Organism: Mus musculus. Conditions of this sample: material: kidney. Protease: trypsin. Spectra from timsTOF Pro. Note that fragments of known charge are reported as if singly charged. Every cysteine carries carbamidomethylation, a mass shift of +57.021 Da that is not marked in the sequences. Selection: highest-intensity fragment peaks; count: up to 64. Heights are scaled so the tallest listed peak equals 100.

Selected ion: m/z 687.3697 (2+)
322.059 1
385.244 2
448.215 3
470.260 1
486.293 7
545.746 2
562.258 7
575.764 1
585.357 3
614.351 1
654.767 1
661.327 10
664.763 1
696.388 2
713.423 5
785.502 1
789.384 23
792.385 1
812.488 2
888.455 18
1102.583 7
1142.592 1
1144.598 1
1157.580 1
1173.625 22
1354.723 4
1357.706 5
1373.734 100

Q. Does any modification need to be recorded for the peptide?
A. Yes, the peptide is modified: hydroxyisobutyrylation on K4.

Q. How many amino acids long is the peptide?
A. 12 residues long.

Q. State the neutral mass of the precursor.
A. 1372.725 Da, from (m/z − 1.00728) × 2.

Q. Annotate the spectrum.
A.
m/z 448.215: y4
m/z 562.258: y5 +N
m/z 661.327: y6 +V
m/z 789.384: y7 +Q
m/z 888.455: y8 +V
m/z 1102.583: y9 +K[hydroxyisobutyryl]
m/z 1173.625: y10 +A
m/z 486.293: b4
m/z 585.357: b5 +V
m/z 713.423: b6 +Q
m/z 812.488: b7 +V
m/z 696.388: b6-NH3
m/z 1373.734: p
m/z 385.244: internal VAK[hydroxyisobutyryl]

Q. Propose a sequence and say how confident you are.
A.
1. TVAK[hydroxyisobutyryl]VQVNSEGR - probable, 90%

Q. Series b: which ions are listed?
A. b4, b5, b6 and b7.

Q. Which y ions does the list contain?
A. y4, y5, y6, y7, y8, y9 and y10.